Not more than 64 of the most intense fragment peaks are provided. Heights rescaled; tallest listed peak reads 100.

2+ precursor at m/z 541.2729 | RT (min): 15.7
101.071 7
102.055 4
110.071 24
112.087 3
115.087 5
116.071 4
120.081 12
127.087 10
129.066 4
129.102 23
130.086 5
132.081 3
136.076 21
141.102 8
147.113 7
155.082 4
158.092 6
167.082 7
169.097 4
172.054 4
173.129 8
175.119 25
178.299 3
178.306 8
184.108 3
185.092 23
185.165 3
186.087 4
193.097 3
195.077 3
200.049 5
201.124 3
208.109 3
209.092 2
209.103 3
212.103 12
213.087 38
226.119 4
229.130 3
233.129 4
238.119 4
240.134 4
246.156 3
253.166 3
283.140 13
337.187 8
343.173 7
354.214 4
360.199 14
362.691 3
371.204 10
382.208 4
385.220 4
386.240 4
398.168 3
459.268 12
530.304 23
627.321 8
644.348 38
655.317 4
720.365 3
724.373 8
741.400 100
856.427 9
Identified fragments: {"741.400": "y7", "644.348": "y6", "213.087": "int PD", "175.119": "y1", "185.092": "int PD-CO", "530.304": "y5", "360.199": "y3", "283.140": "int PNA", "212.103": "int PN", "459.268": "y4", "371.204": "y7^2", "856.427": "y8", "627.321": "y6-NH3", "724.373": "y7-NH3", "141.102": "int AP-CO", "343.173": "y3-NH3", "101.071": "a2", "158.092": "y1-NH3", "169.097": "int AP", "382.208": "int PNAV", "129.066": "b2", "226.119": "b3", "186.087": "int NA", "362.691": "y7-NH3^2", "246.156": "y2", "112.087": "Imm-R-NH3", "184.108": "int PN-CO", "229.130": "y2-NH3", "398.168": "int DPNA", "208.109": "b3-H2O"}
Interpretation: GAPDPNAVNAR (prob. 99%)
Calculated mass: 1080.5312 Da | Share of listed intensity explained: 65% | Bond coverage: 9 of 10 | Species: Scylla paramamosain | Residues the ladder does not order: G1-A2

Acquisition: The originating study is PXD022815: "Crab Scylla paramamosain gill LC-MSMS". The biological material was derived from Scylla paramamosain. enzyme=trypsin. Recorded with HCD fragmentation (instrument: Orbitrap Fusion Lumos).